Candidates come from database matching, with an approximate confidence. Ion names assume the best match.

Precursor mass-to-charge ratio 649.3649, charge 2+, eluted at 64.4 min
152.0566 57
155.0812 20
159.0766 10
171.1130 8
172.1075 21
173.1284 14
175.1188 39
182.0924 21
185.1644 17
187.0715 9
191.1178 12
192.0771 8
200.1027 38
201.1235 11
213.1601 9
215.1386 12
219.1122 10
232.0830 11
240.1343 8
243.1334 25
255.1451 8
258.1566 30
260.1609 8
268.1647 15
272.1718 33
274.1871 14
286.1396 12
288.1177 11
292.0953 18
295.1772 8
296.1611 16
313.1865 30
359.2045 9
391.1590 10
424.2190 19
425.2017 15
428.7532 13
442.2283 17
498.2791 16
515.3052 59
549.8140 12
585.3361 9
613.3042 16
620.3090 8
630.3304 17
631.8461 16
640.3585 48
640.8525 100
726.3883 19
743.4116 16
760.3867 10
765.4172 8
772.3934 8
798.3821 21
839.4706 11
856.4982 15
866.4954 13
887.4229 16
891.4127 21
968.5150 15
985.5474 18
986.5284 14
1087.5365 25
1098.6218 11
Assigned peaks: y1 175.1188 | y2 272.1718 | y4 515.3052 | y5 630.3304 | y6 743.4116 | y7 856.4982 | y7++ 428.7532 | y8 985.5474 | y9 1098.6218 | y9++ 549.8140 | y10++ 585.3361 | b2 200.1027 | b3 313.1865 | b4 442.2283 | y2-NH3 255.1451 | y4-NH3 498.2791 | y5-NH3 613.3042 | y6-NH3 726.3883 | y7-NH3 839.4706 | y8-NH3 968.5150 | b2-H2O 182.0924 | b3-H2O 295.1772 | b3-NH3 296.1611 | b4-H2O 424.2190 | b4-NH3 425.2017 | b7-H2O 765.4172 | a2 172.1075 | prec-H2O++ 640.3585 | prec-NH3++ 640.8525 | internal IE-CO 215.1386 | internal IE 243.1334
First choice: QAIEILDSRPR (near certain, 99%)
Modified residues: none | Molecular formula: C55H96N18O18 | Theoretical neutral mass: 1296.7150 Da | Mass error: +0.2 ppm | Matched intensity: 59% | Bond coverage: 9 of 10 | Protein match: Malate dehydrogenase (SPO2932, Q5LPB6) | Location: 650-660 | Species: Ruegeria pomeroyi | Measured neutral mass: 1296.715 Da | Order not shown by the fragments: S8-R9

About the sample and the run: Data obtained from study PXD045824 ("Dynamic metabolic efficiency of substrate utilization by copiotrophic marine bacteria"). Species in the dataset: Alteromonas macleodii and Ruegeria pomeroyi DSS-3. Sample conditions: strain: DSS-3; material: cells; medium: glucose + acetate. Protease for the digest: trypsin. Instrument for these spectra: Orbitrap Fusion.